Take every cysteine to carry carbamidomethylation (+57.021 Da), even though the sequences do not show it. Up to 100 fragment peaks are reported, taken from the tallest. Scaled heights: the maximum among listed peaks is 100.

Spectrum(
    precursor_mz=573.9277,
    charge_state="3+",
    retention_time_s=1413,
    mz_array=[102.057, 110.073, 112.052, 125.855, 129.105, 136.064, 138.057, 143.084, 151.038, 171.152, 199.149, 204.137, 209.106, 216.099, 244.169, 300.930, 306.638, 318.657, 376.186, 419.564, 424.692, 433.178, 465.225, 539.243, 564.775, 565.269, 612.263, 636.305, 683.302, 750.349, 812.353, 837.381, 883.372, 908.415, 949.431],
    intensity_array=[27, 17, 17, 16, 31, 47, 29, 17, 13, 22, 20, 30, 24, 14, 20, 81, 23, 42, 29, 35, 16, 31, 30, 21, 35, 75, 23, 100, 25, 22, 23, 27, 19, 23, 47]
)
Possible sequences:
- AHQQM(ox)AEASNPYGDGK (confident, 99%)
Modified residues: oxidation on M5
Chemical formula: C70H106N22O27S
Monoisotopic mass: 1718.7318 Da
Error: +17.1 ppm
Bond coverage: 11 of 15
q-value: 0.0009
Order not fixed by the main ion series: A1-H2, G13-D14, G15-K16
Peak assignments:
* 102.057 = imm(E)
* 110.073 = imm(H)
* 129.105 = y1-18
* 204.137 = y2
* 209.106 = b2
* 306.638 = b5^2
* 318.657 = y6^2
* 376.186 = y4
* 433.178 = internal PYGD
* 465.225 = b4
* 539.243 = y5
* 612.263 = b5
* 636.305 = y6
* 683.302 = b6
* 750.349 = y7
* 812.353 = b7
* 837.381 = y8
* 883.372 = b8
* 908.415 = y9

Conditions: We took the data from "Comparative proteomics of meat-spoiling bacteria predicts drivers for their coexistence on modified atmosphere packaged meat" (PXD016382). The sample: material: bacterial cells; medium: meat simulation medium; time: exponential growth phase. The protein sample was treated with trypsin for digestion. Tandem mass spectra were obtained on Q Exactive HF-X by means of HCD fragmentation.